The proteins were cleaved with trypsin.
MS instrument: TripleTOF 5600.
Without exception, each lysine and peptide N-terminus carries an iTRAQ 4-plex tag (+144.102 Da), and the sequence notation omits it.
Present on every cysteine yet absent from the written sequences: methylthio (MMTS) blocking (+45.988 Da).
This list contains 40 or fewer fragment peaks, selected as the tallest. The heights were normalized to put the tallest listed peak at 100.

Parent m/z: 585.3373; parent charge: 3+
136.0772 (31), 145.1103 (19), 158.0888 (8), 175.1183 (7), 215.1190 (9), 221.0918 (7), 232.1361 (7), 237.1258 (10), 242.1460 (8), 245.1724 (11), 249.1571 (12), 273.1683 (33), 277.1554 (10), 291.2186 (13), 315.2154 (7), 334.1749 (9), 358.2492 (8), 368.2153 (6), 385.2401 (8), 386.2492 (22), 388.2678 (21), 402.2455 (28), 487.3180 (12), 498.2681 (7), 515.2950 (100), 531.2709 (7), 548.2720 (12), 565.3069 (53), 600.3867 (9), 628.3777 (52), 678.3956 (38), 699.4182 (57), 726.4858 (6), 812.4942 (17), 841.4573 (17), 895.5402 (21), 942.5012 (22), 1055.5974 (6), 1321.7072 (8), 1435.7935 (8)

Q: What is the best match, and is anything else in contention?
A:
* QIEIALTYIYGIGR: firm

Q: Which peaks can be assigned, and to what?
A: imm Y = 136.0772 | intact tag = 145.1103 | y1 = 175.1183 | internal YG = 221.0918 | y2 = 232.1361 | a1 = 245.1724 | internal YI-CO = 249.1571 | b1 = 273.1683 | internal YI = 277.1554 | internal IYG = 334.1749 | b2 = 386.2492 | y4 = 402.2455 | b3-NH3 = 498.2681 | b3 = 515.2950 | y5-NH3 = 548.2720 | y5 = 565.3069 | a4 = 600.3867 | b4 = 628.3777 | y6 = 678.3956 | b5 = 699.4182 | b6 = 812.4942 | y7 = 841.4573 | b7-H2O = 895.5402 | y8 = 942.5012 | y9 = 1055.5974

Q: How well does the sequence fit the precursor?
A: Against the calculated m/z of 585.3371, the error is +0.3 ppm.

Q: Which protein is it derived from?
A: Small ribosomal subunit protein uS13 (rpsM, B5EM96), residues 14 to 27.

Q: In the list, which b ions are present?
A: b1, b2, b3, b4, b5 and b6.

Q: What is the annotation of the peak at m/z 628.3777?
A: Peak m/z 628.3777 -> b4: the first 4 residues (QIEI), charge 1+.